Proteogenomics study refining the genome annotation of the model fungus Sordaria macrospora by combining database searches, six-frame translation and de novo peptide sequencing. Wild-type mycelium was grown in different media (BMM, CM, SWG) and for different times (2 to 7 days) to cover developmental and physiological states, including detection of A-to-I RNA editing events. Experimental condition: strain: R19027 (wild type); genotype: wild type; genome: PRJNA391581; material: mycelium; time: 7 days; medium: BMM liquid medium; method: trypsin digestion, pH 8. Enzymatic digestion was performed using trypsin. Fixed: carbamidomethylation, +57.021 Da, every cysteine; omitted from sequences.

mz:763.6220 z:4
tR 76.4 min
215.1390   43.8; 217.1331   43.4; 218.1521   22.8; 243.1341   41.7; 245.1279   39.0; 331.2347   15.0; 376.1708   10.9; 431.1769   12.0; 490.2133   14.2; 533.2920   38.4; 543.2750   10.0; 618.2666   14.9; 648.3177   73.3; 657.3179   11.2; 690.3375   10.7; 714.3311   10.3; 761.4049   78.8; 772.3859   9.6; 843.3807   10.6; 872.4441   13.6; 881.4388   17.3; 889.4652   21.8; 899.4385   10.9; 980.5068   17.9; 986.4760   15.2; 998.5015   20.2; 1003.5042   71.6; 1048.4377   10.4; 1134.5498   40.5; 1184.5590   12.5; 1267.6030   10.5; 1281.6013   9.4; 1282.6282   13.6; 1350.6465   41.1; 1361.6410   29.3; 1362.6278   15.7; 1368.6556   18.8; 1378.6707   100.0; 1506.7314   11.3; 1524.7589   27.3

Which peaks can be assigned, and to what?
218.1521 → y2
331.2347 → y3
533.2920 → y5
648.3177 → y6
761.4049 → y7
889.4652 → y8
1003.5042 → y9
1134.5498 → y10
1281.6013 → y11
1378.6707 → y12
243.1341 → b2
899.4385 → b8
998.5015 → b9
1184.5590 → b11
872.4441 → y8-NH3
986.4760 → y9-NH3
1361.6410 → y12-NH3
881.4388 → b8-H2O
980.5068 → b9-H2O
1267.6030 → b12-H2O
1368.6556 → b13-H2O
1524.7589 → b15-H2O
215.1390 → a2
217.1331 → int PF-CO
245.1279 → int PF
376.1708 → int MPF
431.1769 → int LDSD
490.2133 → int PFMN
618.2666 → int PFMNQ

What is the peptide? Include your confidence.
ELVDGQKEVGETTVGMPFMNQLDSDIAK (very high, 99%)

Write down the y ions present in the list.
y2, y3, y5, y6, y7, y8, y9, y10, y11 and y12.

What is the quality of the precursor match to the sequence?
Calculated m/z: 763.6217; error: +0.4 ppm.